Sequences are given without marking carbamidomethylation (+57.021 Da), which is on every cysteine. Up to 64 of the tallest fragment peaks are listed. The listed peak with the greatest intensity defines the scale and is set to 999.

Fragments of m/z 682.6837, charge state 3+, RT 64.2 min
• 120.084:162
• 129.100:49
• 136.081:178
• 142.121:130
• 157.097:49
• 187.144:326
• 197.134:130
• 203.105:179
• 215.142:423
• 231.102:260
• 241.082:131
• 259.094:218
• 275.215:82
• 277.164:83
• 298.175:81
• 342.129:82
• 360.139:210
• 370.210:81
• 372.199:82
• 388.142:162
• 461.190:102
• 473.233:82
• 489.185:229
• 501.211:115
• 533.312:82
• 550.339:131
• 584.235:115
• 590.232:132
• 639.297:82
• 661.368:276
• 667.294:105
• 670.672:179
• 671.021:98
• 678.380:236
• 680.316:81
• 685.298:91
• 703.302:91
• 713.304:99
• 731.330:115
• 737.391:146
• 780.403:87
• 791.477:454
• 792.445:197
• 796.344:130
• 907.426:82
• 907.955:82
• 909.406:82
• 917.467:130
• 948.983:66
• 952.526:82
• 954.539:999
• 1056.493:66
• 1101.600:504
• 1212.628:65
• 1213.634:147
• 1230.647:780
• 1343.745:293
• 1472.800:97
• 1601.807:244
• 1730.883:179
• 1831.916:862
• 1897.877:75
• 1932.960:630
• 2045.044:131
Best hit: ITTEEEIEFYIQQFKK (prob. 99%)
Modified residues: none
Elemental formula: C95H144N20O30
Theoretical neutral mass: 2045.0357 Da
Error: -3.2 ppm
Matched intensity: 65%
Cleavages seen: 11 of 15
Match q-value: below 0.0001
Order taken from the database: I11-Q12, Q13-K16
What each peak is: y7 954.539 | y14 1831.916 | y9 1230.647 | y15 1932.960 | y8 1101.600 | y6 791.477 | b2 215.142 | a2 187.144 | y10 1343.745 | y5-NH3 661.368 | y12 1601.807 | internal-TEEE 489.185 | internal-EE 259.094 | internal-TEE 360.139 | y13 1730.883 | y9-NH3 1213.634 | internal-EE-H2O 241.082 | y4 550.339 | internal-TTEE 461.190 | y11 1472.800 | b6-H2O 685.298 | b6 703.302 | internal-TEE-H2O 342.129 | y4-NH3 533.312 | y14-NH3++ 907.955 | b3-H2O 298.175 | internal-IQQ 370.210 | y9-H2O 1212.628

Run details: Digestion: trypsin.